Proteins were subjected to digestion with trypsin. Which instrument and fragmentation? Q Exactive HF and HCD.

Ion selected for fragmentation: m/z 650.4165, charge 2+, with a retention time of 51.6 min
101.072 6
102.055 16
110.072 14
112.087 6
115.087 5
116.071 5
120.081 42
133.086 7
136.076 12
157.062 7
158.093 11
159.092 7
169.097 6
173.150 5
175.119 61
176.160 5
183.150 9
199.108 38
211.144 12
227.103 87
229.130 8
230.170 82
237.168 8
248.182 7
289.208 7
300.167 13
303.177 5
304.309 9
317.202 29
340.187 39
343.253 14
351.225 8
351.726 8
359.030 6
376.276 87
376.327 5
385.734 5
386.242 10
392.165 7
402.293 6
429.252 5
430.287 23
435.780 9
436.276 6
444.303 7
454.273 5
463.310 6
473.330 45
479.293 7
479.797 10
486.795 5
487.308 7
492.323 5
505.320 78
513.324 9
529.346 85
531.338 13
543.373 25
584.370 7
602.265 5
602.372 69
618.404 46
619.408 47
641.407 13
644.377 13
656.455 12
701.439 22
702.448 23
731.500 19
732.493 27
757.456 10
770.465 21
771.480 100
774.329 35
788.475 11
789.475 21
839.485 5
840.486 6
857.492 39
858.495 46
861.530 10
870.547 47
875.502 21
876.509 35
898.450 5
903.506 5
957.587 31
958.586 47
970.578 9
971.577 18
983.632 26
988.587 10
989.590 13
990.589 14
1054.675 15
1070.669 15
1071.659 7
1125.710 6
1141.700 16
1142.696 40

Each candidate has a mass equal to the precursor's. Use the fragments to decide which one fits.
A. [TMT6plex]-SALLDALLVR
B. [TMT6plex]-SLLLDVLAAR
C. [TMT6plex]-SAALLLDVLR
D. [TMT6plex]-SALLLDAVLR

[TMT6plex]-SLLLDVLAAR, option B. Matched fragment ions of the b and y series: 5 for A, 15 for B, 5 for C and 5 for D.

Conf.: very high, 99%
What each peak is:
175.119  y1+
529.346  y5+
644.377  y6+
757.456  y7+
435.780  y8++
492.323  y9++
317.202  b1+
430.287  b2+
543.373  b3+
656.455  b4+
771.480  b5+
870.547  b6+
983.632  b7+
1054.675  b8+
1125.710  b9+
158.093  y1-NH3+
229.130  y2-NH3+
300.167  y3-NH3+
289.208  a1+
402.293  a2+
641.407  parent-H2O++
112.087  R-NH3 immonium
230.170  whole tag